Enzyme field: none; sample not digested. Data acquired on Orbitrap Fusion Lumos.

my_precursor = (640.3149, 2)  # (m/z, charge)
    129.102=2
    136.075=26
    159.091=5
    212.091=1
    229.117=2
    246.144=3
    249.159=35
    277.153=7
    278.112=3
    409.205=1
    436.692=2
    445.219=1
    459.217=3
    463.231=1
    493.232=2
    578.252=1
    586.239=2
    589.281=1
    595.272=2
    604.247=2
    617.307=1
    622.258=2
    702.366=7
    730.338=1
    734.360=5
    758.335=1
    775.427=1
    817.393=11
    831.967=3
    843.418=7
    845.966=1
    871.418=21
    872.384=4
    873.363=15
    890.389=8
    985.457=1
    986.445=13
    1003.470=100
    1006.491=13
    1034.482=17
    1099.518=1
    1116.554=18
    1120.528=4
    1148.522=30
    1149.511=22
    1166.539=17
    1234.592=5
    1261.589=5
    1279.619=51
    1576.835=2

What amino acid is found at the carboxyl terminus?
Leucine or isoleucine, written L/I.

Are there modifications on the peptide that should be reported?
The answer is no.

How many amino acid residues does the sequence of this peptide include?
Its length is 9 residues.

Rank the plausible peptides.
YIWDRHYNI - 99%

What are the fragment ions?
| m/z | ion |
|---|---|
| 136.08 | imm(Y) |
| 159.09 | imm(W) |
| 229.12 | y_2-NH3 |
| 246.14 | y_2 |
| 249.16 | a_2 |
| 277.15 | b_2 |
| 278.11 | internal YN |
| 409.21 | y_3 |
| 445.22 | b_3-H2O |
| 463.23 | b_3 |
| 493.23 | y_7-H2O^2 |
| 595.27 | internal WDRH |
| 702.37 | y_5 |
| 734.36 | b_5 |
| 817.39 | y_6 |
| 843.42 | a_6 |
| 871.42 | b_6 |
| 985.46 | y_7-H2O |
| 986.45 | y_7-NH3 |
| 1003.47 | y_7 |
| 1006.49 | a_7 |
| 1034.48 | b_7 |
| 1099.52 | y_8-NH3 |
| 1116.55 | y_8 |
| 1120.53 | a_8 |
| 1148.52 | b_8 |
| 1279.62 | parent |

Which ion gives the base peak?
The ion y_7 accounts for m/z 1003.470: the last 7 residues (WDRHYNI), charge 1+.